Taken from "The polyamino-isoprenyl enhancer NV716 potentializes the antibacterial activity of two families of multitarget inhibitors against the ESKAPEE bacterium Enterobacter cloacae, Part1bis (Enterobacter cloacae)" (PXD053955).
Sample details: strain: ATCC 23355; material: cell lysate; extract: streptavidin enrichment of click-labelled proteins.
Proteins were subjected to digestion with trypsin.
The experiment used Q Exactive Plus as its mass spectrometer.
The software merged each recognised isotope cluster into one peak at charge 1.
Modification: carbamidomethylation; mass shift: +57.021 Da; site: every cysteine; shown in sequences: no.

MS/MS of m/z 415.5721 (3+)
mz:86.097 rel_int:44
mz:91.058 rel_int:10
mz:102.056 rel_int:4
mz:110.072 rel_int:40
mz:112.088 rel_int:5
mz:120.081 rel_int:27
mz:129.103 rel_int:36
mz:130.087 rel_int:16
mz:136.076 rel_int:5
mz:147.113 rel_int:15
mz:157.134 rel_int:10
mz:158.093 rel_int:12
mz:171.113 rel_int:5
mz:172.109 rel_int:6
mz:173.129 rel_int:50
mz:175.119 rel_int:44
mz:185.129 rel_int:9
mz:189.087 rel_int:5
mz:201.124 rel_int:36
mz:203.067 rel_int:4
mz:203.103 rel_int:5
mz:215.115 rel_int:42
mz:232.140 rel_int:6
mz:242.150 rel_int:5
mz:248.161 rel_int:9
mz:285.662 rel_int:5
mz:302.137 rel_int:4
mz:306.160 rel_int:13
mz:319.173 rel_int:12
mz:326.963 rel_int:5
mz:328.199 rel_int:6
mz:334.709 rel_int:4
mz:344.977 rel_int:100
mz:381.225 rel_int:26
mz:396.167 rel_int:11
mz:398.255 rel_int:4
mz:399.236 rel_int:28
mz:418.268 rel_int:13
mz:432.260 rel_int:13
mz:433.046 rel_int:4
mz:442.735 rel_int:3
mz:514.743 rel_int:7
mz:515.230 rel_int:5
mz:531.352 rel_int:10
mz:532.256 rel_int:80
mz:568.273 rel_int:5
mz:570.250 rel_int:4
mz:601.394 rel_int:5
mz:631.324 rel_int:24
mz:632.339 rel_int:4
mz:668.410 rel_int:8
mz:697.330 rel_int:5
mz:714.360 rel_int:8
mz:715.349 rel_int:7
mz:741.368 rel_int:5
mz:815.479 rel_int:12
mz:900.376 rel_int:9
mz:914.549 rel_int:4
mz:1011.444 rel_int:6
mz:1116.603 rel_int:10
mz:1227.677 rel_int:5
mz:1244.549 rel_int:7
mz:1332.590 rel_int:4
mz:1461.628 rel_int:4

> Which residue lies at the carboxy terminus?
It is lysine (K).

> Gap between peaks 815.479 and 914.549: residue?
The observed gap, 99.070, agrees with the residue mass of valine (V), 99.068.

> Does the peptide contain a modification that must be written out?
No modifications to list.

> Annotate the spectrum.
86.097 imm. L/I, 110.072 imm. H, 120.081 imm. F, 129.103 y1-H2O, 130.087 y1-NH3, 147.113 y1, 201.124 y4-NH3++, 248.161 y2, 302.137 int(SDV), 334.709 y6++, 399.236 y7-H2O++, 418.268 y4, 442.735 b8++, 531.352 y5, 668.410 y6, 697.330 b6-NH3, 714.360 b6, 815.479 y7, 914.549 y8, 1116.603 y10

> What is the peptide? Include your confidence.
KSDVFHLGLTK
Posterior probability: 99%

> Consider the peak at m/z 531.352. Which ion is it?
m/z 531.352: y5, the last 5 residues (LGLTK), charge 1+.